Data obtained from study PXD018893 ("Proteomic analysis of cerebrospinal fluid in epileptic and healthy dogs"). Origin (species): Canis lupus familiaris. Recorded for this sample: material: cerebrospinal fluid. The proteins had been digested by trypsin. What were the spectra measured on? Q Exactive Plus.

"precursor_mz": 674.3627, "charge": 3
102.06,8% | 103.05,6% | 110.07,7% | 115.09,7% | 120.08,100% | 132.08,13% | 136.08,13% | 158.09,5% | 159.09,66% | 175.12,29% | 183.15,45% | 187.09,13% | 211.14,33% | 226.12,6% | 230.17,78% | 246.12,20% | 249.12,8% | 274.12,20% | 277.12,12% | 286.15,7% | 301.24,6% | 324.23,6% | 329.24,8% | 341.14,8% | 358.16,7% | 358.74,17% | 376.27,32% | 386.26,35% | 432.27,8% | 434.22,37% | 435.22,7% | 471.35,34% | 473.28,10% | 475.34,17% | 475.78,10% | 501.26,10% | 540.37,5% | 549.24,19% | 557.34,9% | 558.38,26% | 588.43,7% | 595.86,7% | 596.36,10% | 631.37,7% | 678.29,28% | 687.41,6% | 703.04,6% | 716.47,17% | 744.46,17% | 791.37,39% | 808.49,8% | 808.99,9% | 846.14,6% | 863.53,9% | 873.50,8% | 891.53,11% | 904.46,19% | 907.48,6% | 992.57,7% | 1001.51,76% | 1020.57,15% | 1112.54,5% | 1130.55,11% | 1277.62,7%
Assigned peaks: y1 175.12, y3 434.22, y4 549.24, y5 678.29, y6 791.37, y7 904.46, y8 1001.51, y8(2+) 501.26, y9 1130.55, y10 1277.62, b2 471.35, b3 558.38, b4 744.46, b5 891.53, b6 1020.57, y1-NH3 158.09, y2-NH3 286.15, y9-H2O 1112.54, b3-H2O 540.37, a4 716.47, a6 992.57, PL-CO internal 183.15, PL internal 211.14, SW-CO internal 246.12, FE-CO internal 249.12, SW internal 274.12, FE internal 277.12, PLL internal 324.23, LED internal 358.16, K[+229.1629]SW internal 631.37, imm(E) 102.06, imm(F) 120.08, imm(W) 159.09, intact tag 230.17
Sequence: LK[+229.1629]SWFEPLLEDMQR
Match probability: 0.99
Modified residues: a TMT 6/10/11-plex tag on K2
Calculated monoisotopic mass: 2020.0655 Da
Intensity explained: 73%
Bonds covered: 11 of 13
Precursor neutral mass: 2020.066 Da